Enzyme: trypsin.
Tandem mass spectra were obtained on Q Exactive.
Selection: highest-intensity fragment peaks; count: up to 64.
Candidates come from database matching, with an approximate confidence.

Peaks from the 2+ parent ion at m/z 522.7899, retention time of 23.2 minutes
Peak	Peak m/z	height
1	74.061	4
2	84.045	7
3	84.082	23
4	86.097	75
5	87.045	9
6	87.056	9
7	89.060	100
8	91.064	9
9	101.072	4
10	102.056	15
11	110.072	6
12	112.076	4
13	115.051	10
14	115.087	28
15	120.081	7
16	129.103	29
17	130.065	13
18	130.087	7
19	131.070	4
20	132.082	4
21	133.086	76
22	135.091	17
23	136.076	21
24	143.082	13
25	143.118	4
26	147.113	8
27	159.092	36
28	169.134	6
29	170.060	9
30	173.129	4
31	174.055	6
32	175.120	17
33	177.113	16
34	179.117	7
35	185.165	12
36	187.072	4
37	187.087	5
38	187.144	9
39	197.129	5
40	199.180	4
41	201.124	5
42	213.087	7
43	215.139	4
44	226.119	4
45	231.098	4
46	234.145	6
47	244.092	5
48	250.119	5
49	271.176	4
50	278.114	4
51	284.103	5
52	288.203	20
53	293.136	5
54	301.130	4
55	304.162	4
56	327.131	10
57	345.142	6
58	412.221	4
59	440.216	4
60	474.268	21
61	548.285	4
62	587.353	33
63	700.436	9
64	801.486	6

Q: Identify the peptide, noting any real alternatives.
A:
1. GGETILGELR 0.99

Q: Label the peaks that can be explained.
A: Imm-L/I = 86.097, y5 = 587.353, y4 = 474.268, y2 = 288.203, y1 = 175.120, Imm-E = 102.056, b4-H2O = 327.131, b2 = 115.051, a2 = 87.056, y6 = 700.436, Imm-E-H2O = 84.045, y7 = 801.486, b4 = 345.142, b3 = 244.092, y2-NH3 = 271.176, Imm-T = 74.061, b5-H2O = 440.216

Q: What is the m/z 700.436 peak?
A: At m/z 700.436: y6, corresponding to the last 6 residues (ILGELR), charge 1+.

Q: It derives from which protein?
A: Phosphatidylserine decarboxylase proenzyme (psd, A0A0K2G8J0), residues 207 to 216.

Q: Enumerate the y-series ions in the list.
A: y1, y2, y4, y5, y6 and y7.

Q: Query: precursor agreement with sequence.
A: The m/z calculates to 522.7878, so the error is +3.9 ppm.